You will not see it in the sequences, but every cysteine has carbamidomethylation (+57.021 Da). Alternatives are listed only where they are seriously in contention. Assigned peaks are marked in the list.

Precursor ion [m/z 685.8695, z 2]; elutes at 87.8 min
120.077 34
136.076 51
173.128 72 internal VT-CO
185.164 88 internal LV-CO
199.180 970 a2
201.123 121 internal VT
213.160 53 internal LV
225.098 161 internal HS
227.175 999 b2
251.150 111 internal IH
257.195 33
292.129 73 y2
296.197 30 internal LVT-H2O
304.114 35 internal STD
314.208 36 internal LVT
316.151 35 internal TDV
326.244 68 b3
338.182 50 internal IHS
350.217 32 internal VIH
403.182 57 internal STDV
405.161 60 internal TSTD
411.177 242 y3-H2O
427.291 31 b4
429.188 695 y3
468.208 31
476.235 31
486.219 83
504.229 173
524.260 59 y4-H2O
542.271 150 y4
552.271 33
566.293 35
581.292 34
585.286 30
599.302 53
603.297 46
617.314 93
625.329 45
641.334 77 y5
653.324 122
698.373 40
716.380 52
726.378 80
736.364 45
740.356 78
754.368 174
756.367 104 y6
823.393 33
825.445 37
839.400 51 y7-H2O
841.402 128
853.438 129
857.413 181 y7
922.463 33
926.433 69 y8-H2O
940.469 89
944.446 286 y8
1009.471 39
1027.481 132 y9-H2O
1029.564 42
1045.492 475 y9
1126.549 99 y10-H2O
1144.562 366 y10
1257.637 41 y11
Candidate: ILVTSTDVIHSW - 0.99
Mods: none; Elemental formula: C63H99N15O19; Calculated mass: 1369.7242 Da; Matched intensity: 76%; Bond coverage: 10 of 11; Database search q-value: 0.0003; Cleavage: one end was not made by the enzyme; Residues the ladder does not order: S11-W12

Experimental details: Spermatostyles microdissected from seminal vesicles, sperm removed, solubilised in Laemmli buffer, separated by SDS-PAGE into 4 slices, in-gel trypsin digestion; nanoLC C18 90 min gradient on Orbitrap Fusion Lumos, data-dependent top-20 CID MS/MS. Sample conditions: organism: Cuerna striata; material: spermatostyles (pooled from several males); extract: SDS-PAGE gel slice, in-gel tryptic digest; fraction: gel slice 4. The proteins underwent trypsin digestion. The spectra were recorded on Orbitrap Fusion Lumos.